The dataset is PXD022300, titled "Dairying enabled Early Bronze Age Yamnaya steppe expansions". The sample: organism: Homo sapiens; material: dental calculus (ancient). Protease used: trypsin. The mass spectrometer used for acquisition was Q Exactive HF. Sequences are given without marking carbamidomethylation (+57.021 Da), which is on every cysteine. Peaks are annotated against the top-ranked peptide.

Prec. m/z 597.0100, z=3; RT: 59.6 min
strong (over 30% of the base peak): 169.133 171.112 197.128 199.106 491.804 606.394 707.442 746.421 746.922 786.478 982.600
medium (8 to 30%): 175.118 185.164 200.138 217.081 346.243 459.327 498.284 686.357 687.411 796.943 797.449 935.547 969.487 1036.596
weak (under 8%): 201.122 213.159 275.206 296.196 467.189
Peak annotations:
y2 275.206
y3 346.243
y4 459.327
y5 606.394
y6 707.442
y8 935.547
y9 1036.596
y14^2+ 746.421
y15^2+ 796.943
b2 197.128
b10 969.487
a2 169.133
internal PT-CO 171.112
internal PT 199.106
internal AK 200.138
internal SL 201.122
internal TD 217.081
y14^2+ M+1 746.922
y15^2+ M+1 797.449
Interpretation: VPTPTGSLTDLTFIAKK
Est. probability: 0.99
Close rivals: n/a
PTMs: none
Elemental formula: C82H137N19O25
Intensity explained: 72%
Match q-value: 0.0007
Precursor neutral mass: 1788.008 Da
Residues whose order the peaks leave open: V1-P2, P4-L8